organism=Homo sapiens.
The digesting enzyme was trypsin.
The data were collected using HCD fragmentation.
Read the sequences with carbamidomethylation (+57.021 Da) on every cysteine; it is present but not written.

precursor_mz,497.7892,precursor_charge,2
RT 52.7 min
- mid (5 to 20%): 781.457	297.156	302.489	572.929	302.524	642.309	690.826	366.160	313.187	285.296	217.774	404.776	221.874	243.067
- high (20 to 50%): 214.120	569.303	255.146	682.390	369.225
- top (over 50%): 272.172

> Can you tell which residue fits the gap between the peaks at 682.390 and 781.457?
The residue matching the gap of 99.067 is valine (V), residue mass 99.068.

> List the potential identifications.
1. VNVLAEPPR: near certain

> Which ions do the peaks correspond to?
272.17  y2+
214.12  b2+
569.30  y5+
255.15  y2-NH3+
682.39  y6+
369.23  y3+
781.46  y7+
313.19  b3+

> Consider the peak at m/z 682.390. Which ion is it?
m/z 682.390: y6+, the last 6 residues (LAEPPR), charge 1+.